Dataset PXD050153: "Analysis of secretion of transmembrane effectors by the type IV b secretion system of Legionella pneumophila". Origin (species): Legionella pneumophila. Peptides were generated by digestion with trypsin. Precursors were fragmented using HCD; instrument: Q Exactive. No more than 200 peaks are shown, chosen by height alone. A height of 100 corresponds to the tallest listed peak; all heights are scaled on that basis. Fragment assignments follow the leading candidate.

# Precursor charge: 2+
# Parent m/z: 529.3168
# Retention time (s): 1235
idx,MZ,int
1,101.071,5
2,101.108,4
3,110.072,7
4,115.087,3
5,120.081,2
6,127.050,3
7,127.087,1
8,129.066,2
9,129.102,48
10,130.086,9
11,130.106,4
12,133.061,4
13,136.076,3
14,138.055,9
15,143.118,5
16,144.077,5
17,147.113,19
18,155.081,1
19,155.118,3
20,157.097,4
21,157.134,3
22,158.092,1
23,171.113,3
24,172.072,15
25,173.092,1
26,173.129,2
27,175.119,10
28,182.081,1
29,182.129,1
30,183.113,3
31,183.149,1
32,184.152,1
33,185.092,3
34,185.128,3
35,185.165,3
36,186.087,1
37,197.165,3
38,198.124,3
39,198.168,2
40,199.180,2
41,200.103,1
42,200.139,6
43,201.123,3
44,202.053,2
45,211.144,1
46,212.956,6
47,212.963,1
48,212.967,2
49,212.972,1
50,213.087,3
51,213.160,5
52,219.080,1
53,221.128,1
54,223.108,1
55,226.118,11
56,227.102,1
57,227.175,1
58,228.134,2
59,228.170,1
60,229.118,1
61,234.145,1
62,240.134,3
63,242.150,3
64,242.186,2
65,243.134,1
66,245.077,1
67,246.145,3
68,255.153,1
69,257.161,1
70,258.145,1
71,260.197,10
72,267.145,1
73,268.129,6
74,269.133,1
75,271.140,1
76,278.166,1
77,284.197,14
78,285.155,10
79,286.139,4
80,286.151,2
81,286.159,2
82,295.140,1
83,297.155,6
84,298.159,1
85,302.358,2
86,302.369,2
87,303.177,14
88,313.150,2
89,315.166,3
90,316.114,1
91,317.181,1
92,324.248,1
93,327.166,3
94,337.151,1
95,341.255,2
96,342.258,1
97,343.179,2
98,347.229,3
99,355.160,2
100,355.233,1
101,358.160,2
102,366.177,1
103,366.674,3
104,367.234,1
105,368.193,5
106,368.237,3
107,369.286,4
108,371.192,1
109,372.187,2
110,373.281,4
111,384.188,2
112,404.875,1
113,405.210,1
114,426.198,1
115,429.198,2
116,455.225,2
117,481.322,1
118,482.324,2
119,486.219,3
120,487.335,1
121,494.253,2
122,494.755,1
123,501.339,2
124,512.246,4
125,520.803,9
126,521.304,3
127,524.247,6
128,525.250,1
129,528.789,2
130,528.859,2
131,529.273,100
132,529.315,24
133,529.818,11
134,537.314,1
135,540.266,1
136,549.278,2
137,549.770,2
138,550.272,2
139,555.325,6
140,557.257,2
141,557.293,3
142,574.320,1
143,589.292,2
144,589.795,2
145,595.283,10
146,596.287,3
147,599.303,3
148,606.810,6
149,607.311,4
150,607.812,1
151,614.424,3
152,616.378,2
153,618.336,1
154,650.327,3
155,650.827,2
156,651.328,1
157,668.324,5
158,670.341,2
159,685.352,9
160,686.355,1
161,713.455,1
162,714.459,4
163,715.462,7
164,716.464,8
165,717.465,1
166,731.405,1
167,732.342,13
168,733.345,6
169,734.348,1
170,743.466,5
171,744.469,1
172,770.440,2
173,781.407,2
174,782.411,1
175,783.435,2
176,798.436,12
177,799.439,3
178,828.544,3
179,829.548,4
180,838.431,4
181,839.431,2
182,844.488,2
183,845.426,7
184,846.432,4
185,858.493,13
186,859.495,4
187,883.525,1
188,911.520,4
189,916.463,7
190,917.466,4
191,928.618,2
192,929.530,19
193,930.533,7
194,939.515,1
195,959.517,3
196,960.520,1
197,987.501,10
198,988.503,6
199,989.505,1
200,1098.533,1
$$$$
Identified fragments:
  101.071 Q immonium
  101.108 a1+
  129.102 y1-H2O+
  130.086 y1-NH3+
  130.106 y1-H2O+ isotope
  147.113 y1+
  182.129 b2-H2O+
  183.113 b2-NH3+
  200.139 b2+
  242.186 y2-H2O+
  260.197 y2+
  297.155 b3-H2O+
  298.159 b3-H2O+ isotope
  315.166 b3+
  316.114 int(ADE)
  343.179 b6++
  355.233 int(LQI)
  358.160 int(DEL)
  371.192 int(ELQ)
  373.281 y3+
  426.198 b4-H2O+
  429.198 int(ADEL)
  486.219 int(DELQ)
  501.339 y4+
  520.803 precursor-NH3++
  521.304 precursor-NH3++ isotope
  529.315 precursor++
  529.818 precursor++ isotope
  540.266 b5-NH3+
  557.293 b5+
  614.424 y5+
  668.324 b6-NH3+
  685.352 b6+
  686.355 b6+ isotope
  743.466 y6+
  744.469 y6+ isotope
  770.440 a7+
  781.407 b7-NH3+
  782.411 b7-NH3+ isotope
  798.436 b7+
  799.439 b7+ isotope
  858.493 y7+
  859.495 y7+ isotope
  883.525 a8+
  911.520 b8+
  929.530 y8+
  930.533 y8+ isotope
Top candidate: KADELQILK, 0.99
Molecular formula: C47H84N12O15
Calculated monoisotopic mass: 1056.6179 Da
Cleavages seen: 8 of 8
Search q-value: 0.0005
Precursor neutral mass: 1056.619 Da
Stretches of unproven order: none
Likely co-fragmented peptide: NGLSPQAAIHAGYER (3+, m/z 528.60): b2+ 172.072, y1+ 175.119, b3+ 285.155, b4+ 372.187, y4+ 524.247, y5+ 595.283, y6+ 732.342, y7+ 845.426, y8+ 916.463, y9+ 987.501